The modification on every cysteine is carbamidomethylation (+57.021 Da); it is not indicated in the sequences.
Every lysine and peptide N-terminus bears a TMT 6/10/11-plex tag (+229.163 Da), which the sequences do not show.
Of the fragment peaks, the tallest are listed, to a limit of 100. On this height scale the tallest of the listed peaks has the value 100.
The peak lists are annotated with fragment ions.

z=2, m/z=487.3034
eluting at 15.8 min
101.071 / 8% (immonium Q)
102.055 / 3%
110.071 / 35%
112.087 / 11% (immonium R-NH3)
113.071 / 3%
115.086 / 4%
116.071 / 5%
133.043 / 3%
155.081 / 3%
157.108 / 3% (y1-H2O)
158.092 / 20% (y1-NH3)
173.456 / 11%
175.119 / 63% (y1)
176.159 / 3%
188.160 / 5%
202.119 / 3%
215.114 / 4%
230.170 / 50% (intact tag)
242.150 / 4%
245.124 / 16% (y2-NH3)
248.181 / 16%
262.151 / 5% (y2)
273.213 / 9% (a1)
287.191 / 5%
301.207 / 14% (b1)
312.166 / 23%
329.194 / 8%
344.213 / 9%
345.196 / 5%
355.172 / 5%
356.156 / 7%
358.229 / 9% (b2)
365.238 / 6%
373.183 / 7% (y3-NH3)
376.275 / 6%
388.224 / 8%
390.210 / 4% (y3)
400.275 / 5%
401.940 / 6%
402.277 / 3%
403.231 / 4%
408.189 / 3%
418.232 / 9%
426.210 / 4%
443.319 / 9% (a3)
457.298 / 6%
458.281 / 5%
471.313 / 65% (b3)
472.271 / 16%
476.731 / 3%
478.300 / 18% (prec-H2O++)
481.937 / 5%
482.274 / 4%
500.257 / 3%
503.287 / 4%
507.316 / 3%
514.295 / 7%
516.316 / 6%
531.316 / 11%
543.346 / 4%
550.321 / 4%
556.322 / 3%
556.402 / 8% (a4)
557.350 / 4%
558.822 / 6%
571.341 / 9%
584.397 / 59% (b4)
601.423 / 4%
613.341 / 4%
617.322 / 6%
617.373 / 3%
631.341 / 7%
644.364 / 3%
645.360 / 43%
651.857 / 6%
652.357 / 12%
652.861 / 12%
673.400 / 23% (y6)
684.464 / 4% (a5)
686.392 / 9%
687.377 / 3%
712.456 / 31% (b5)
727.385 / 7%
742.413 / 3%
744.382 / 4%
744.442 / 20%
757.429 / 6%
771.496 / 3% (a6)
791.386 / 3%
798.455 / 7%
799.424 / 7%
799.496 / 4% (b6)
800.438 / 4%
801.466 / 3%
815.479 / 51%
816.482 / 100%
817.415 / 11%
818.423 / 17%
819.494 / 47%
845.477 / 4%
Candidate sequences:
- AGLLQSR, very likely, 85%
- AGLIQSR, long shot, 10%
The sequence fits with Ile and with Leu.
Mods: only the fixed ones | Monoisotopic mass: 972.5919 Da | Error: +0.3 ppm | Matched intensity: 38% | Order taken from the database: none

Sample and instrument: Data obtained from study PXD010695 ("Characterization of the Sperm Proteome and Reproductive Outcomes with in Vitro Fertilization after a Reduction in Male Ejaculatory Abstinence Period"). Origin (species): Homo sapiens. The sample: material: sperm from semen; clinical group: normal. Proteins were proteolysed with trypsin. The peptide ions were fragmented by HCD; the mass spectrometer was Orbitrap Fusion.